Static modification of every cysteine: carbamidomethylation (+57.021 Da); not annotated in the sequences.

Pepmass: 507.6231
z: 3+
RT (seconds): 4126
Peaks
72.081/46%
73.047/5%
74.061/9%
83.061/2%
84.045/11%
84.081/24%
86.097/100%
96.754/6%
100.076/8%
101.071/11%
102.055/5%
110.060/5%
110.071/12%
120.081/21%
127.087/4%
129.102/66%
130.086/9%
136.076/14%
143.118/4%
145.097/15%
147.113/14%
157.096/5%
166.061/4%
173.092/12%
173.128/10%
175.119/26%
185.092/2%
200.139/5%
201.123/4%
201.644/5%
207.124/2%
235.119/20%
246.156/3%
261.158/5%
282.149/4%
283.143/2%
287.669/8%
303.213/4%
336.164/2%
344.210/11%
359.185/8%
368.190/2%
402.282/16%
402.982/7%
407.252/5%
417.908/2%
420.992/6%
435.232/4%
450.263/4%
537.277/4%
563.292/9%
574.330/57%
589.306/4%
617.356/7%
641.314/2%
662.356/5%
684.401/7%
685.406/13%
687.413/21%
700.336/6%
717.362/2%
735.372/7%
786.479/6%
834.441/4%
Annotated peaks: {"175.12": "y1", "303.21": "y2", "402.28": "y3", "201.64": "y3^2+", "574.33": "y5", "287.67": "y5^2+", "687.41": "y6", "344.21": "y6^2+", "786.48": "y7", "417.91": "y11^3+", "450.26": "y12^3+", "173.09": "b2", "735.37": "b7", "368.19": "b7^2+", "834.44": "b8", "617.36": "y11-H2O^2+", "589.31": "b6-H2O", "717.36": "b7-H2O", "359.19": "b7-H2O^2+", "145.10": "a2", "173.13": "internal TV-CO", "201.12": "internal TV", "207.12": "internal PH-CO", "235.12": "internal PH", "336.16": "internal TPH", "435.23": "internal PHTV", "563.29": "internal PHTVQ", "662.36": "internal PHTVQV", "72.08": "immonium V", "74.06": "immonium T", "84.05": "immonium Q-NH3", "84.08": "immonium K-NH3", "86.10": "immonium L/I", "101.07": "immonium Q", "110.07": "immonium H"}
Interpretation: ATPHTVQVIGDVKR, probability 99%
Elemental formula: C66H113N21O20 | Monoisotopic mass: 1519.8471 Da | Explained intensity: 67% | Bonds covered: 8 of 13 | Measured neutral mass: 1519.847 Da | Residues whose order the peaks leave open: A1-T2, H4-Q7, G10-D11

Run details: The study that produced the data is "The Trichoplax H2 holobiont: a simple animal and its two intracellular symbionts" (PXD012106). This one is from Trichoplax sp. H2. Recorded for this sample: material: whole animals. Digestion of the proteins employed trypsin. The instrument was Q Exactive, and the fragmentation method was HCD.